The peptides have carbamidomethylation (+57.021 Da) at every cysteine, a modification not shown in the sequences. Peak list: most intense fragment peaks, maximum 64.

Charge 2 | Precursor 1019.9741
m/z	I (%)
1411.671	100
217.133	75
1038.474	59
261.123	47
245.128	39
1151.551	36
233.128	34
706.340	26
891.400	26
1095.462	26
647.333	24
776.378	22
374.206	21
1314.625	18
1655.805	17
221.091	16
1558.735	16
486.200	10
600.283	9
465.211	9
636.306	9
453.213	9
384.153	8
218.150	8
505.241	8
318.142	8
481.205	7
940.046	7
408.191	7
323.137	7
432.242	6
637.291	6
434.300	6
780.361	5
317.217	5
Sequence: YGYPFPYLFDESQDVAK
Chance of being right: 0.99
Other candidates: none
Modifications: none
Formula: C98H131N19O29
Calculated mass: 2037.9360 Da
Intensity explained: 89%
Source protein: Thioredoxin domain-containing protein (CHLRE_17g715500v5, A8JDA2)
Protein positions: 131-147
Taxon: Chlamydomonas reinhardtii
Measured neutral mass: 2037.934 Da
Peak annotations: 218.150 [y2] | 317.217 [y3] | 432.242 [y4] | 647.333 [y6] | 776.378 [y7] | 891.400 [y8] | 1038.474 [y9] | 1151.551 [y10] | 1314.625 [y11] | 1411.671 [y12] | 706.340 [y12^2+] | 1558.735 [y13] | 1655.805 [y14] | 221.091 [b2] | 384.153 [b3] | 481.205 [b4] | 453.213 [a4] | 217.133 [PF-CO internal] | 233.128 [YP-CO internal] | 245.128 [PF internal] | 261.123 [YP internal] | 318.142 [GYP internal] | 374.206 [PYL internal] | 408.191 [YPF internal] | 465.211 [GYPF internal] | 505.241 [YPFP internal]

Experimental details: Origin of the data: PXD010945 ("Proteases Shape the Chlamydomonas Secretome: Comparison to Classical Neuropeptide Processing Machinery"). Organism of origin: Chlamydomonas reinhardtii. Recorded for this sample: material: soluble secretome of mating gametes; extract: SDS-PAGE gel slice, tryptic digest. Enzyme: trypsin. The measurements were made on Orbitrap Fusion.